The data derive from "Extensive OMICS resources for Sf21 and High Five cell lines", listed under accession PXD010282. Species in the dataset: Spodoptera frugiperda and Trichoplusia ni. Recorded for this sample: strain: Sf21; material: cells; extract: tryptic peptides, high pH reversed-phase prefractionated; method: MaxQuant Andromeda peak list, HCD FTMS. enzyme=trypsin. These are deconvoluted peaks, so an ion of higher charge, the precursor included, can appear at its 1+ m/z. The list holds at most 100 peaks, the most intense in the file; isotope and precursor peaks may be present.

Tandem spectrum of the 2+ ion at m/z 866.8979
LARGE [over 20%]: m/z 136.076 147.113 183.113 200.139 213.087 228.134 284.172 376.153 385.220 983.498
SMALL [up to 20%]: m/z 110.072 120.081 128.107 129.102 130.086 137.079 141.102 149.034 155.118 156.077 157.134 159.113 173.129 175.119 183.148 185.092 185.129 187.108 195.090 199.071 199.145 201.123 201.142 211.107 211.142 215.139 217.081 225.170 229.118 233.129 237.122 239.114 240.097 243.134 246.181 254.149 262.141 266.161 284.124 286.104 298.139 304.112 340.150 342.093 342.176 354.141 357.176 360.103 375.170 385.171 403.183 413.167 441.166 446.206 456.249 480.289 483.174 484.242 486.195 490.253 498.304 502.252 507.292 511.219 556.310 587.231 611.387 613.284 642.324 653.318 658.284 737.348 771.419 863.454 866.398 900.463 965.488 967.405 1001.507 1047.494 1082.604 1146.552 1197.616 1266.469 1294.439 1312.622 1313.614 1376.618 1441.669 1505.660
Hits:
1) NLEDDVM(ox)EC(cam)LITHK	0.99
Modifications: oxidation on M7 and carbamidomethylation on C9
Bonds covered: 11 of 13
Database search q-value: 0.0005
Observed mass: 1731.781 Da
Explained peaks:
147.113  y1
284.172  y2
385.220  y3
498.304  y4
611.387  y5
771.419  y6
900.463  y7
1047.494  y8
1376.618  y11
1505.660  y12
228.134  b2
357.176  b3
587.231  b5
129.102  y1-H2O
130.086  y1-NH3
266.161  y2-H2O
480.289  y4-H2O
983.498  y8-CH4SO
1312.622  y11-CH4SO
1441.669  y12-CH4SO
211.107  b2-NH3
340.150  b3-NH3
200.139  a2
342.093  int EDD-H2O
360.103  int EDD
376.153  int VM(ox)E
110.072  immonium H
201.142  a2 isotope